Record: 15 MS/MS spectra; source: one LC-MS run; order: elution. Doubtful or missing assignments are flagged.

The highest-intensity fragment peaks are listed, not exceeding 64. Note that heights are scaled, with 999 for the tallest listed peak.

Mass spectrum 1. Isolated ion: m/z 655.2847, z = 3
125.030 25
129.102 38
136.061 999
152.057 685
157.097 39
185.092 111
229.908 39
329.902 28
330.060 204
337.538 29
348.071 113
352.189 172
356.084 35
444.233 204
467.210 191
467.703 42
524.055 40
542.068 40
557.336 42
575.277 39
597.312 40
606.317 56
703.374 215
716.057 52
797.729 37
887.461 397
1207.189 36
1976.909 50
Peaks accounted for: 887.46 -> y8, 703.37 -> y6, 444.23 -> y8++, 352.19 -> y6++, 606.32 -> y5, 129.10 -> y1-H2O, 356.08 -> b3
Top hit: TS(ph)SKESS(ph)PIPSPTSDRK
Match confidence: less likely, 25%
Lower-ranked matches: T(ph)SSKESS(ph)PIPSPTSDRK [less likely, 20%]; TSS(ph)KESS(ph)PIPSPTSDRK [less likely, 15%]; TS(ph)SKES(ph)SPIPSPTSDRK [less likely, 10%]
Neutral mass: 1962.832 Da

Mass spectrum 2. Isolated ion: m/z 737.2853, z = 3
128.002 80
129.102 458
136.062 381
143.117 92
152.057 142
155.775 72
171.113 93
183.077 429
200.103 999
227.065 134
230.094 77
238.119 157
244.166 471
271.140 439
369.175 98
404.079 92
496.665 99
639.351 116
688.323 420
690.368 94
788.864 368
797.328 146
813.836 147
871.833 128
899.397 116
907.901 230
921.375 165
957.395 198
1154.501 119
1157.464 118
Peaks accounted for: 200.10 -> b2, 244.17 -> y2, 129.10 -> y1-H2O, 271.14 -> b3, 183.08 -> b2-NH3, 921.38 -> y16-H3PO4++, 871.83 -> y15-H3PO4++, 1157.46 -> y10, 171.11 -> int(AV), 143.12 -> int(AV-CO)
Top hit: AQAVS(ph)EEEEEEEGKSSS(ph)PK
Match confidence: less likely, 35%
Lower-ranked matches: AQAVSEEEEEEEGKS(ph)SS(ph)PK [less likely, 20%]; AQAVSEEEEEEEGKSS(ph)S(ph)PK [less likely, 15%]; AQAVS(ph)EEEEEEEGKS(ph)SSPK [less likely, 10%]
Neutral mass: 2208.834 Da

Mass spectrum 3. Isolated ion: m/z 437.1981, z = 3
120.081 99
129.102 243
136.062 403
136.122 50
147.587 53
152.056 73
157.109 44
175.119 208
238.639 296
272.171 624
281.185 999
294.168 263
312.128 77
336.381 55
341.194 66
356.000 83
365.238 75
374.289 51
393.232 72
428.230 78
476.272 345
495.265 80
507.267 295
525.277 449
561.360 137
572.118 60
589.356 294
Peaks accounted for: 272.17 -> y2, 525.28 -> y5-H3PO4, 476.27 -> b4-H3PO4, 238.64 -> b4-H3PO4++, 589.36 -> b5-H3PO4, 294.17 -> b2, 175.12 -> y1, 428.23 -> y4-H3PO4, 312.13 -> y5++, 365.24 -> a3, 393.23 -> b3, 341.19 -> y3-H3PO4, 147.59 -> b2++, 157.11 -> y1-H2O
Top hit: RHVT(ph)LPSS(ph)PR
Match confidence: highly likely, 90%
Lower-ranked matches: RHVT(ph)LPS(ph)SPR [less likely, 5%]
Elemental formula: C49H86N18O20P2 | Calculated mass: 1308.5741 Da | Share of listed intensity explained: 53% | Protein match: E3 ubiquitin-protein ligase UBR4 (UBR4, Q5T4S7) | Neutral mass: 1308.572 Da

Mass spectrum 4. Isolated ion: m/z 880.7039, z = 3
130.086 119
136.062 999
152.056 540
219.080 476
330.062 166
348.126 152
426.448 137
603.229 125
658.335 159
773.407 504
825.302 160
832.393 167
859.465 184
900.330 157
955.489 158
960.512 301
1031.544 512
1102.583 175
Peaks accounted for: 1031.54 -> y9, 219.08 -> b2, 960.51 -> y8, 859.47 -> y7, 1102.58 -> y10, 825.30 -> b8, 348.13 -> b3, 130.09 -> y1-NH3
Top hit: M(ox)AEESSSSSSSSS(ph)PTAATSQQQQLK
Match confidence: about even, 40%
Lower-ranked matches: M(ox)AEESSSSSSSS(ph)SPTAATSQQQQLK [less likely, 10%]; M(ox)AEESSSSSS(ph)SSSPTAATSQQQQLK [less likely, 5%]; M(ox)AEESSSSSSS(ph)SSPTAATSQQQQLK [less likely, 5%]
Neutral mass: 2639.090 Da

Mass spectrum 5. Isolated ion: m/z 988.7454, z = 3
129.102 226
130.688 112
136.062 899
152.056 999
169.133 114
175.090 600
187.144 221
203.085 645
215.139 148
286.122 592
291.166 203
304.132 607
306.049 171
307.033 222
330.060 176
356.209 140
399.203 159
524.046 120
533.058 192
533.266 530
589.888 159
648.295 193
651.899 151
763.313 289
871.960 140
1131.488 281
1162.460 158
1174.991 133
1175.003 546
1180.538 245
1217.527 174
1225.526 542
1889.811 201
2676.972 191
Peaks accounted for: 203.09 -> b2, 304.13 -> b3, 175.09 -> a2, 286.12 -> b3-H2O, 1175.00 -> y22-H3PO4++, 1225.53 -> y23-H3PO4++, 533.27 -> y5, 763.31 -> y7, 1131.49 -> y21-H3PO4++, 129.10 -> y1-H2O, 187.14 -> int(TL-CO), 291.17 -> y3, 648.30 -> y6, 399.20 -> b4-H2O, 215.14 -> int(TL)
Top hit: MATLTSGGEKPNKDLES(ph)C(cam)SDDDNQGSK
Match confidence: about even, 60%
Lower-ranked matches: MATLTSGGEKPNKDLESC(cam)S(ph)DDDNQGSK [less likely, 30%]
Protein match: G patch domain-containing protein 4 (GPATCH4, Q5T3I0) | Neutral mass: 2963.214 Da

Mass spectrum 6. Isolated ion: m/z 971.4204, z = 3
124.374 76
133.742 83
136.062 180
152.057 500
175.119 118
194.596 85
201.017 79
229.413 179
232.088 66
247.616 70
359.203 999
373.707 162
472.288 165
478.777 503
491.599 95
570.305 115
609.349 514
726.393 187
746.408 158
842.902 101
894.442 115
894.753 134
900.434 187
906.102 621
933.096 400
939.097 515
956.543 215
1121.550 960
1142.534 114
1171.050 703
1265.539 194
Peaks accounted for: 359.20 -> y3, 609.35 -> y5, 478.78 -> y8++, 956.54 -> y8, 472.29 -> y4, 373.71 -> y6++, 746.41 -> y6, 175.12 -> y1, 570.31 -> y10-H3PO4++
Top hit: SGSGSVGNGSSRYS(ph)PSQNS(ph)PIHHIPSR
Match confidence: less likely, 25%
Lower-ranked matches: SGSGS(ph)VGNGSSRYSPSQNS(ph)PIHHIPSR [less likely, 10%]; S(ph)GSGSVGNGSSRYSPSQNS(ph)PIHHIPSR [less likely, 10%]; SGS(ph)GSVGNGSSRYSPSQNS(ph)PIHHIPSR [less likely, 10%]
Neutral mass: 2911.239 Da

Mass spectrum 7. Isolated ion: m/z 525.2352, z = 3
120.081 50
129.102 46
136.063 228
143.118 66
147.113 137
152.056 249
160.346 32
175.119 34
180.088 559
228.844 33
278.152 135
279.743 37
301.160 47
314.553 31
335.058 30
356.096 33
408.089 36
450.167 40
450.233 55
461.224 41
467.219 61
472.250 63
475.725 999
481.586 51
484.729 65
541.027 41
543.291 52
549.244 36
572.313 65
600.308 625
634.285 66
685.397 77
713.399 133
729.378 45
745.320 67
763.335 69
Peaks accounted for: 600.31 -> b6, 147.11 -> y1, 278.15 -> y2, 713.40 -> b7, 685.40 -> a7, 763.34 -> y7-H3PO4, 634.29 -> y6-H3PO4, 572.31 -> a6, 472.25 -> b4, 467.22 -> y9-H3PO4++, 450.23 -> y4, 543.29 -> b5, 129.10 -> y1-H2O
Top hit: LRSDAGLES(ph)DTAMK
Match confidence: highly likely, 95%
Lower-ranked matches: LRSDAGLESDT(ph)AMK [less likely, 5%]
Elemental formula: C60H105N18O27PS | Calculated mass: 1572.6855 Da | Share of listed intensity explained: 36% | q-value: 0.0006 | Protein match: Nucleolar RNA helicase 2 (DDX21, Q9NR30) | Neutral mass: 1572.684 Da

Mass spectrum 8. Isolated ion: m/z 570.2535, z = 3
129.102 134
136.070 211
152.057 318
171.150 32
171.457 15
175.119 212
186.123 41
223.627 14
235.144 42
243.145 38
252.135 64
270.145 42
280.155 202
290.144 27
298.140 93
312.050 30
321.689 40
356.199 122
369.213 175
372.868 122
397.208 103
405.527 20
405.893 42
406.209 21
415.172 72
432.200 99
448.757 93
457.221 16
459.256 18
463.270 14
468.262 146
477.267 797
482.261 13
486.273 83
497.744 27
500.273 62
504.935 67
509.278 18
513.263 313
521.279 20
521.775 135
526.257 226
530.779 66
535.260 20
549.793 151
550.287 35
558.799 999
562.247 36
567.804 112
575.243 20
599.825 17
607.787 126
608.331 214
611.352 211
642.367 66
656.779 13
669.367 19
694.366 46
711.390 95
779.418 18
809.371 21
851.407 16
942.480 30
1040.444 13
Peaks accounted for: 526.26 -> y9-H3PO4++, 175.12 -> y1, 369.21 -> a4, 607.79 -> y10-H3PO4++, 397.21 -> b4, 298.14 -> b3, 642.37 -> y5-H3PO4, 270.15 -> a3, 321.69 -> y5-H3PO4++, 497.74 -> y8-H3PO4++, 290.14 -> y2, 809.37 -> y6-H3PO4, 575.24 -> y9++, 223.63 -> y3++, 656.78 -> y10++
Top hit: (pyro)-QSVVYGGKS(ph)T(ph)IRDR
Match confidence: highly likely, 90%
Lower-ranked matches: (pyro)-QSVVY(ph)GGKST(ph)IRDR [less likely, 5%]
Elemental formula: C66H111N21O28P2 | Calculated mass: 1707.7383 Da | Share of listed intensity explained: 18% | Protein match: U4/U6 small nuclear ribonucleoprotein Prp31 (PRPF31, Q8WWY3) | Neutral mass: 1707.739 Da

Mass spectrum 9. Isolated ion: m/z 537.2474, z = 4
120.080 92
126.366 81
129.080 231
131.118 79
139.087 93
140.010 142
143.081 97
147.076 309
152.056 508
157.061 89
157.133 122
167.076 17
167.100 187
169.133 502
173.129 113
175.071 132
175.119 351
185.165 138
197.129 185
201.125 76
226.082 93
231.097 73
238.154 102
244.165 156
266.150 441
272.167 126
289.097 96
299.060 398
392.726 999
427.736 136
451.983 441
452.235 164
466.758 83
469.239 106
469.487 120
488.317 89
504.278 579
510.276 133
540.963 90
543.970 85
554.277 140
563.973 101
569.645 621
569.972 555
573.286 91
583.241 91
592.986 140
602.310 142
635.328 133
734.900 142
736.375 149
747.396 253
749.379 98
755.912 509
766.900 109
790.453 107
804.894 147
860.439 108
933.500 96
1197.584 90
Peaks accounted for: 392.73 -> y6++, 755.91 -> y13-H3PO4++, 451.98 -> y15++++, 175.12 -> y1, 147.08 -> a2, 452.24 -> y15++++ iso1, 804.89 -> y13++, 602.31 -> y15+++, 554.28 -> y8++, 175.07 -> b2, 157.06 -> b2-H2O
Top hit: SSS(ph)PVTELASRS(ph)PIRQDR
Match confidence: more likely than not, 70%
Lower-ranked matches: SSS(ph)PVTELAS(ph)RSPIRQDR [less likely, 10%]
Neutral mass: 2144.960 Da

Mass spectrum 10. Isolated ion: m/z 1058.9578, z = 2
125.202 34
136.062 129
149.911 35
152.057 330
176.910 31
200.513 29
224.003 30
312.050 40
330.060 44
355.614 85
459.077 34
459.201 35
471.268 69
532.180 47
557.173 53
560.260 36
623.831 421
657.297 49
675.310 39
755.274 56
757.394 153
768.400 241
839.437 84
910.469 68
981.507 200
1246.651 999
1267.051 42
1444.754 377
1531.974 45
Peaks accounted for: 1246.65 -> y13, 623.83 -> y13++, 1444.75 -> y15, 768.40 -> y7, 981.51 -> y10, 757.39 -> y16-H3PO4++, 839.44 -> y8, 471.27 -> y4, 910.47 -> y9
Top hit: GPS(ph)PSS(ph)PTPPAAAAPAEQAPR
Match confidence: more likely than not, 80%
Lower-ranked matches: GPSPS(ph)S(ph)PTPPAAAAPAEQAPR [less likely, 5%]
Protein match: Glucocorticoid-induced transcript 1 protein (GLCCI1, Q86VQ1) | Neutral mass: 2115.901 Da

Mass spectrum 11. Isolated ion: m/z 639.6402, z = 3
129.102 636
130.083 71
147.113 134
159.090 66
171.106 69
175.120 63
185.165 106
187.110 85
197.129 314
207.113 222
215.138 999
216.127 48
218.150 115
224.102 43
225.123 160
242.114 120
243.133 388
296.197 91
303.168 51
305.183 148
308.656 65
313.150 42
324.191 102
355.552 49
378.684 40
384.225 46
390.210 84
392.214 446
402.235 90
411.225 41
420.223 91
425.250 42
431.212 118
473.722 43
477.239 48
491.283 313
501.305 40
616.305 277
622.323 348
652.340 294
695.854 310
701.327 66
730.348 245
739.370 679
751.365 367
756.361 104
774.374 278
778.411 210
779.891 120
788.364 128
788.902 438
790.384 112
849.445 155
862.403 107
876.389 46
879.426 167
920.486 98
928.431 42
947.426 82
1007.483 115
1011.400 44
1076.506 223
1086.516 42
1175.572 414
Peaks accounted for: 215.14 -> a2, 739.37 -> y15-H3PO4++, 129.10 -> y1-H2O, 392.21 -> y4, 788.90 -> y16-H3PO4++, 1175.57 -> y12-H3PO4, 243.13 -> b2, 751.37 -> y7, 622.32 -> y6, 491.28 -> y5, 695.85 -> y14-H3PO4++, 652.34 -> y13-H3PO4++, 1076.51 -> y11-H3PO4, 879.43 -> y8, 225.12 -> b2-H2O, 305.18 -> y3, 147.11 -> y1, 788.36 -> y15++, 431.21 -> y8-H2O++, 218.15 -> y2, 1007.48 -> y10, 862.40 -> y8-NH3, 324.19 -> b3-H2O, 402.24 -> int(VSSK), 701.33 -> y13++, 303.17 -> int(SSK), 411.23 -> b4-H2O
Top hit: ELVSSKVS(ph)GAQEMVSSAK
Match confidence: almost certain, 99%
Elemental formula: C76H134N21O32PS | Calculated mass: 1915.8962 Da | Share of listed intensity explained: 66% | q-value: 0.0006 | Protein match: Perilipin-3 (PLIN3, O60664) | Neutral mass: 1915.899 Da

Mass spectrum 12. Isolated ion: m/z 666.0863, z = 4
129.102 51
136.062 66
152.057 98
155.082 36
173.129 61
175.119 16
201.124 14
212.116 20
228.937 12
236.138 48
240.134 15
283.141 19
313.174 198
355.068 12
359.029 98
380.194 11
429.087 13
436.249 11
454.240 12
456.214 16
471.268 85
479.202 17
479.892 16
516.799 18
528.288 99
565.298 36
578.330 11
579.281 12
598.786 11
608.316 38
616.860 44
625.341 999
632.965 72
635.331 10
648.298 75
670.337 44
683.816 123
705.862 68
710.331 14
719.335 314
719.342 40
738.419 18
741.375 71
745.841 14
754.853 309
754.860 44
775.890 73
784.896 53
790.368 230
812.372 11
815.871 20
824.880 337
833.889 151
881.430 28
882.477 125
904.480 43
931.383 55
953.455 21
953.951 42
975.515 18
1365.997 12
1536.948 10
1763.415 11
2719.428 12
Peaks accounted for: 625.34 -> y7, 824.88 -> b17-H2O++, 719.34 -> b14++, 754.85 -> b15++, 790.37 -> b16++, 313.17 -> y7++, 833.89 -> b17++, 882.48 -> y10, 683.82 -> b13++, 528.29 -> y6, 471.27 -> y5, 648.30 -> b12++, 705.86 -> b15-H3PO4++, 173.13 -> int(SL-CO), 931.38 -> b8, 784.90 -> b17-H3PO4++, 236.14 -> y5++, 953.95 -> b20-NH3++, 608.32 -> y7-NH3, 155.08 -> int(PG), 881.43 -> b18-H2O++, 953.46 -> b20-H2O++, 283.14 -> int(GPGA), 738.42 -> y8, 479.20 -> b5-H3PO4, 175.12 -> y1, 479.89 -> b14+++, 456.21 -> b13+++, 201.12 -> int(SL), 710.33 -> b14-H2O++, 745.84 -> b15-H2O++, 454.24 -> y5-NH3, 380.19 -> int(PGPGA)
Top hit: GSQHS(ph)PTRPPVAAAAASLGSLPGPGAAR
Match confidence: more likely than not, 80%
Lower-ranked matches: GS(ph)QHSPTRPPVAAAAASLGSLPGPGAAR [less likely, 10%]
Protein match: Glucocorticoid-induced transcript 1 protein (GLCCI1, Q86VQ1) | Neutral mass: 2660.316 Da

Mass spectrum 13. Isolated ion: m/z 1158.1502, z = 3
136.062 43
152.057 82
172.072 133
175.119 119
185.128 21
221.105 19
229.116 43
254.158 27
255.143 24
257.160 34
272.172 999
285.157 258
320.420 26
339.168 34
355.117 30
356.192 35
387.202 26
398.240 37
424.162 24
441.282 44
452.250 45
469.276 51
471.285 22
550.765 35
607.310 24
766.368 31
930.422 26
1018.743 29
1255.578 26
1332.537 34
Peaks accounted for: 272.17 -> y2, 285.16 -> b3, 172.07 -> b2, 175.12 -> y1, 469.28 -> b5, 452.25 -> b5-NH3, 441.28 -> a5, 398.24 -> b4, 1332.54 -> y25-H3PO4++, 257.16 -> a3, 387.20 -> y3, 930.42 -> y8, 255.14 -> y2-NH3, 185.13 -> int(LA)
Top hit: NGILAIEGTGSDVDDDMS(ph)GDEKQDNESNVDPR
Match confidence: less likely, 30%
Lower-ranked matches: NGILAIEGTGS(ph)DVDDDMSGDEKQDNESNVDPR [less likely, 30%]; NGILAIEGT(ph)GSDVDDDMSGDEKQDNESNVDPR [less likely, 20%]; NGILAIEGTGSDVDDDMSGDEKQDNES(ph)NVDPR [less likely, 10%]
Protein match: Ubiquitin carboxyl-terminal hydrolase 9X (USP9X, Q93008) | Neutral mass: 3471.429 Da

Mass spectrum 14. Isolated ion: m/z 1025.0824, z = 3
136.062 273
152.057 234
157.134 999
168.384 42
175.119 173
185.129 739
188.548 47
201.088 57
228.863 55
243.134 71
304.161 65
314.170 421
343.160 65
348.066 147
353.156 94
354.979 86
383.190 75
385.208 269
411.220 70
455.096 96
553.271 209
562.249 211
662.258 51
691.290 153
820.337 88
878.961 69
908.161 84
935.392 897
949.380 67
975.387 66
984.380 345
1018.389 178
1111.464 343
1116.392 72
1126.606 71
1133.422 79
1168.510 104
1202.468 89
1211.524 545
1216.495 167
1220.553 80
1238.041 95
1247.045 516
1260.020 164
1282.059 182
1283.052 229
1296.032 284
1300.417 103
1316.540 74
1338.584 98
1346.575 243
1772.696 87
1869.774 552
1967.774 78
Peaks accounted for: 157.13 -> a2, 185.13 -> b2, 314.17 -> b3, 984.38 -> y16-H3PO4++, 1296.03 -> y22-H3PO4++, 385.21 -> b4, 562.25 -> y4, 1018.39 -> y8-H3PO4, 175.12 -> y1, 691.29 -> y5, 1300.42 -> y10-H3PO4, 353.16 -> int(SQH), 820.34 -> y6, 1133.42 -> y9-H3PO4, 1967.77 -> y16-H3PO4, 1116.39 -> y8, 243.13 -> int(LE), 949.38 -> y7, 304.16 -> y2, 201.09 -> int(EA)
Top hit: ALEAASLSQHPPSLC(cam)IS(ph)DS(ph)EEEEEER
Match confidence: highly likely, 90%
Lower-ranked matches: ALEAASLSQHPPS(ph)LC(cam)ISDS(ph)EEEEEER [less likely, 5%]
Elemental formula: C119H191N33O56P2S | Calculated mass: 3072.2308 Da | Share of listed intensity explained: 42% | Protein match: Ribosomal RNA-processing protein 8 (RRP8, O43159) | Neutral mass: 3072.225 Da

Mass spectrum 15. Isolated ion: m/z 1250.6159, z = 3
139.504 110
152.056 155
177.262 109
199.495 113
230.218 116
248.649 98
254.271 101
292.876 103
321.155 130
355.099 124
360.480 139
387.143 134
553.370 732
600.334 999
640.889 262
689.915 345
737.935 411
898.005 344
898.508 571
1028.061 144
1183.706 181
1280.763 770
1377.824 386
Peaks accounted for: 1280.76 -> y12, 553.37 -> y5, 898.51 -> y18-H3PO4++ iso1, 737.94 -> y14++, 1377.82 -> y13, 898.01 -> y18-H3PO4++, 640.89 -> y12++, 1183.71 -> y11
Top hit: KPSKYPLC(cam)SADAAVSTT(ph)PPGS(ph)PPPPPPLPEPPVLK
Match confidence: less likely, 15%
Lower-ranked matches: KPSKYPLC(cam)SADAAVS(ph)TTPPGS(ph)PPPPPPLPEPPVLK [less likely, 10%]; KPSKYPLC(cam)S(ph)ADAAVSTTPPGS(ph)PPPPPPLPEPPVLK [less likely, 5%]; KPS(ph)KYPLC(cam)SADAAVSTTPPGS(ph)PPPPPPLPEPPVLK [less likely, 5%]
Neutral mass: 3748.826 Da

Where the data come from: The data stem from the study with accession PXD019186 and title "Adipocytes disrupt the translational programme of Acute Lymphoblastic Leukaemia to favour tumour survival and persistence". Species: Homo sapiens. The study asks how bone marrow adipocytes change the signalling of acute lymphoblastic leukaemia cells. Nalm-6 cells were co-cultured with 3T3-L1 adipocytes or pre-adipocytes for 24 or 72 h, then profiled by label-free phosphoproteomics. There were two biological replicates per condition, each injected twice. Recorded for this sample: strain: Nalm-6; material: leukaemia cells isolated from co-culture; health: acute lymphoblastic leukaemia; medium: RPMI 1640 with 10% FBS; extract: phosphopeptides (TiO2 enrichment). Proteins were cut into peptides with trypsin. Instrument for these spectra: Q Exactive.